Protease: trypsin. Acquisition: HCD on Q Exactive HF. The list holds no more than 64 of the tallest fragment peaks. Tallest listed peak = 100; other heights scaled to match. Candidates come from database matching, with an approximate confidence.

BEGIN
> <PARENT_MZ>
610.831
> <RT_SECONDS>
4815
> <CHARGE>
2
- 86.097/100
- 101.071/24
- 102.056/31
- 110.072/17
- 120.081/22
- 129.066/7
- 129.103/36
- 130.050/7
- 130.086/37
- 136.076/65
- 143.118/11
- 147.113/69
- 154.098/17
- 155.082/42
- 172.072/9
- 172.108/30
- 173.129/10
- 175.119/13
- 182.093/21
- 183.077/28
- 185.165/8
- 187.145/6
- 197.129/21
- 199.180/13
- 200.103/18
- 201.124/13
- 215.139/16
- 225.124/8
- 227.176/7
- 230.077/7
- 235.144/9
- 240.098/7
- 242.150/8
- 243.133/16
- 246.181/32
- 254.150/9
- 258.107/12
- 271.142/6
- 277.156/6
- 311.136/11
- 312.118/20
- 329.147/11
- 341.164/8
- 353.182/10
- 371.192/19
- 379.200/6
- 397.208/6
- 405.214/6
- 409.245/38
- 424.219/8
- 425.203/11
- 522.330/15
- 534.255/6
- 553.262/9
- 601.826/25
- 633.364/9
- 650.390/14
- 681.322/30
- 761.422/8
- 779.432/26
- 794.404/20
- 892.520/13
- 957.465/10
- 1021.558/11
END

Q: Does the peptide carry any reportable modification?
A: The answer is no.

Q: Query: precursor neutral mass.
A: M = (m/z − 1.00728) × 2 = 1219.647 Da.

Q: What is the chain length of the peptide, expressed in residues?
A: Number of residues: 10.

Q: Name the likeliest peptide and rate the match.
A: QAELEQIYVK
Assignment confidence: 0.99

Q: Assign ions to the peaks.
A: 86.097 (immonium L/I), 101.071 (a1), 102.056 (immonium E), 129.103 (y1-H2O), 130.086 (y1-NH3), 136.076 (immonium Y), 147.113 (y1), 172.108 (a2), 182.093 (b2-H2O), 183.077 (b2-NH3), 200.103 (b2), 215.139 (internal-EL-CO), 225.124 (internal-EL-H2O), 240.098 (internal-EQ-H2O), 242.150 (internal-QI), 243.133 (internal-EL), 246.181 (y2), 258.107 (internal-EQ), 277.156 (internal-IY), 311.136 (b3-H2O), 312.118 (b3-NH3), 329.147 (b3), 353.182 (internal-LEQ-H2O), 371.192 (internal-LEQ), 405.214 (internal-QIY), 409.245 (y3), 424.219 (b4-H2O), 425.203 (b4-NH3), 522.330 (y4), 534.255 (internal-EQIY), 553.262 (b5-H2O), 601.826 (p-H2O^2), 633.364 (y5-NH3), 650.390 (y5), 681.322 (b6-H2O), 761.422 (y6-H2O), 779.432 (y6), 794.404 (b7-H2O), 892.520 (y7), 957.465 (b8-H2O), 1021.558 (y8)

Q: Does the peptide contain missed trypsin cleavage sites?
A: The peptide contains none.

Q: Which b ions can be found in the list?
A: b2 and b3.

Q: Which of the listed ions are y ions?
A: y1, y2, y3, y4, y5, y6, y7 and y8.

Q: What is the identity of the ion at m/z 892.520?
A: The signal at m/z 892.520 corresponds to y7, namely the last 7 residues (LEQIYVK), charge 1+.